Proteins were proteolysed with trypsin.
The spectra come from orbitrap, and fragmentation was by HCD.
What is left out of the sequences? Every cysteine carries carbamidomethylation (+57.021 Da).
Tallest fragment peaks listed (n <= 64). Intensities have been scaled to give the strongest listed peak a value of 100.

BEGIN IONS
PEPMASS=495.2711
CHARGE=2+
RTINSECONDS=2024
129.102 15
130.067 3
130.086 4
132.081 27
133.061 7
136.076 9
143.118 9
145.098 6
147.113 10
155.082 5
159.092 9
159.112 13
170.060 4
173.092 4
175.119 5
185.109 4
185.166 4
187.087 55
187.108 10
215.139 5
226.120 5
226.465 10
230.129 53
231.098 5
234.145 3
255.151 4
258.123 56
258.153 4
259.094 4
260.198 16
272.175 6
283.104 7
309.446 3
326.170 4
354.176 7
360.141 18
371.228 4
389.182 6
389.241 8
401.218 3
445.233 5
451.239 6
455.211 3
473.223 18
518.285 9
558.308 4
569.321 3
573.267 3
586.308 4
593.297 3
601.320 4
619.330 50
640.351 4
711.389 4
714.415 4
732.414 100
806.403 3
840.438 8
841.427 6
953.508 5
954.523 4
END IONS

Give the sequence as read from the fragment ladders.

The precursor sits at m/z 495.2711 with charge 2+, so the neutral mass is 988.528 Da.

y series, read from the C-terminus, starting from water plus a proton (19.018):
y1 147.113: +128.095 = K
y2 260.198: +113.085 = L/I
y3 389.241: +129.043 = E
y4 518.285: +129.044 = E
y5 619.330: +101.045 = T
y6 732.414: +113.084 = L/I
Step from the final y ion to the whole peptide (MH+): 257.12 = possibly A + W, or E + K, or E + Q

These steps get as far as {257.12}LTEELK, leaving the gaps open. Mass does not tell L from I, so L stands for either.

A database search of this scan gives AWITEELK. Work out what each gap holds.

AW accounts for the 257.12 gap (calc. 257.116).
The whole peptide comes to 988.523 Da, against 988.528 measured.

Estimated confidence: high
Ion assignments:
147.113,y1
260.198,y2
389.241,y3
518.285,y4
619.330,y5
732.414,y6
258.123,b2
129.102,y1-H2O
130.086,y1-NH3
371.228,y3-H2O
601.320,y5-H2O
714.415,y6-H2O
451.239,y7-NH3++
230.129,a2
215.139,IT internal
231.098,TE internal
259.094,EE internal
360.141,TEE internal
401.218,WIT internal
473.223,ITEE internal
159.092,immonium W